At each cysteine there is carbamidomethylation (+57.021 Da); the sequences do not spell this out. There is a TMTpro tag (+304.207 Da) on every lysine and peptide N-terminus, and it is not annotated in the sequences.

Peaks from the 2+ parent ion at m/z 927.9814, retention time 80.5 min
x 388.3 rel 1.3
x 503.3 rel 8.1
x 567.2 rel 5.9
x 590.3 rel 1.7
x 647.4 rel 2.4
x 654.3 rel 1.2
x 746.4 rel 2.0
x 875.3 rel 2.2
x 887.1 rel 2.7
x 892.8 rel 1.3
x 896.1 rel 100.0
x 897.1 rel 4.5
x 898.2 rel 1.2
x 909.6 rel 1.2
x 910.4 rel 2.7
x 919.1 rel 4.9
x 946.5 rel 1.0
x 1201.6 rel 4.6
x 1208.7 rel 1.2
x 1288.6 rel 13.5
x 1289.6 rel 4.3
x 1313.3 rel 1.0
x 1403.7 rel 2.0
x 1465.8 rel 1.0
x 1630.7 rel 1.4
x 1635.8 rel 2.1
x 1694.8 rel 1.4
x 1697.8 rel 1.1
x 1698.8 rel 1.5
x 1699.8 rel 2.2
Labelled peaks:
567.2 → b2
647.4 → y6
654.3 → b3
919.1 → prec-18^2
1201.6 → y12
1208.7 → b9
1288.6 → y13
1289.6 → y13 13C
1465.8 → b12
Top candidate: M(ox)DSPSATVVSAVQSR
Probability: 99%
Mods: oxidation on M1
Chemical formula: C70[13C]7H132N20[15N]2O28S
Calculated mass: 1853.9478 Da
Intensity explained: 21%
Bond coverage: 4 of 14
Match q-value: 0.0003
From protein: Keratin, type II cytoskeletal 80 (KRT80, Q6KB66)
Neutral mass: 1853.948 Da
Order not shown by the fragments: M1-D2, P4-V9, S10-V12, Q13-R15

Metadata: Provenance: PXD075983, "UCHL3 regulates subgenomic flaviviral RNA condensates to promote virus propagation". Material from Homo sapiens was analysed. The study asks which host proteins associate with Zika virus subgenomic flaviviral RNA (sfRNA) during infection. HEK293 cells expressing a BoxB-tagged sfRNA or a control RNA motif together with the BASU biotin ligase were infected with Zika virus or mock-infected, and biotinylated proteins were captured on streptavidin and quantified by isobaric-labelled LC-MS/MS. Biotin-labelled proteins captured on streptavidin magnetic beads, eluted by boiling, digested, TMT labelled, peptides fractionated; LC-MS/MS on Q Exactive Orbitrap. The protease used was trypsin. The mass spectrometer used was Q Exactive HF, with CID as the fragmentation method. Fragment masses are of low resolution, good to about 0.5 m/z.